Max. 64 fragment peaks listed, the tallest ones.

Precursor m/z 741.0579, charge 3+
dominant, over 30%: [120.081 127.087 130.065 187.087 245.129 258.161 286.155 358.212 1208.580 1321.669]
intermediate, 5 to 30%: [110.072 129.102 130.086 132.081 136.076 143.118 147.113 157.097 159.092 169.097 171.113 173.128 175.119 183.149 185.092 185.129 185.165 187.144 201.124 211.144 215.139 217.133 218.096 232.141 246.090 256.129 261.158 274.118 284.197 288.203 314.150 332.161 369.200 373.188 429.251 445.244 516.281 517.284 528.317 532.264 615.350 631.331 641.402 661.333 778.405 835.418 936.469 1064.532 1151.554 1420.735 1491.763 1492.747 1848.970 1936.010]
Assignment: VWSPFLAVLGSGATGFVYHGR
Reliability: confident, 99%
Other candidates: none
Chemical formula: C106H153N27O26
Error: +1.7 ppm
Explained intensity: 70%
Bonds covered: 16 of 20
Observed mass: 2220.152 Da
Specificity: one end was not made by the enzyme
Assigned peaks:
- 110.072: immonium H
- 120.081: immonium F
- 136.076: immonium Y
- 143.118: internal AV-CO
- 157.097: internal SP-CO
- 159.092: immonium W
- 171.113: internal AV
- 175.119: y1
- 185.092: internal SP
- 185.129: internal LA
- 217.133: internal PF-CO
- 232.141: y2
- 245.129: internal PF
- 258.161: a2
- 261.158: internal FL
- 274.118: internal WS
- 284.197: internal LAV
- 286.155: b2
- 314.150: internal SPF-H2O
- 332.161: internal SPF
- 358.212: internal PFL
- 369.200: y3
- 373.188: b3
- 429.251: internal PFLA
- 445.244: internal SPFL
- 528.317: internal PFLAV
- 532.264: y4
- 631.331: y5
- 641.402: internal PFLAVL
- 661.333: y13 2+
- 778.405: y6
- 835.418: y7
- 936.469: y8
- 1064.532: y10
- 1151.554: y11
- 1208.580: y12
- 1321.669: y13
- 1420.735: y14
- 1491.763: y15
- 1848.970: y18
- 1936.010: y19

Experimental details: The biological material was derived from Bacillus subtilis subsp. subtilis str. 168. Sample conditions: strain: 168. Digest: trypsin. Mass spectrometer: Q Exactive.